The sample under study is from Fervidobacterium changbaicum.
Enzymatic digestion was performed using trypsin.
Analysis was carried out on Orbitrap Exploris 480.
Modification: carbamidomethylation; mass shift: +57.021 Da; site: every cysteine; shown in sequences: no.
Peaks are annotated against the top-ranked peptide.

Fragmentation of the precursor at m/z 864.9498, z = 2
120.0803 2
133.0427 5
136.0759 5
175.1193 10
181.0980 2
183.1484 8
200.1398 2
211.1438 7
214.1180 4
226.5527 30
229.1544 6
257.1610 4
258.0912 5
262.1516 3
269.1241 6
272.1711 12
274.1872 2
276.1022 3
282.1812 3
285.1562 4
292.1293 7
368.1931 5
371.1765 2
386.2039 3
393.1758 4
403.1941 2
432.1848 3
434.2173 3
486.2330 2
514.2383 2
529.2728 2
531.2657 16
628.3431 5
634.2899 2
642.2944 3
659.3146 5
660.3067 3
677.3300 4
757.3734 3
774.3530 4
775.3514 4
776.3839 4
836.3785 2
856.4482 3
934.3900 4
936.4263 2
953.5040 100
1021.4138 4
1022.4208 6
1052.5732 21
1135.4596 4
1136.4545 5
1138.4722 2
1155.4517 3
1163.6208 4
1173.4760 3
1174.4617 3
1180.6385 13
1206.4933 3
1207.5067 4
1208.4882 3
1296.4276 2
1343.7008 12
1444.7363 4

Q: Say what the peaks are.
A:
m/z 136.0759: imm(Y)
m/z 175.1193: y1
m/z 214.1180: b3
m/z 257.1610: a4
m/z 272.1711: y2
m/z 285.1562: b4
m/z 292.1293: internal-YQ
m/z 368.1931: b5-H2O
m/z 386.2039: b5
m/z 393.1758: internal-TYQ
m/z 529.2728: y4
m/z 531.2657: b6-H2O
m/z 628.3431: y5
m/z 659.3146: b7-H2O
m/z 660.3067: b7-NH3
m/z 677.3300: b7
m/z 757.3734: y6
m/z 776.3839: b8
m/z 856.4482: y7
m/z 953.5040: y8
m/z 1052.5732: y9
m/z 1163.6208: y10-NH3
m/z 1180.6385: y10
m/z 1343.7008: y11
m/z 1444.7363: y12

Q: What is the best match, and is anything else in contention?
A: VGGATYQVPVEVQEPR
Confidence: 0.99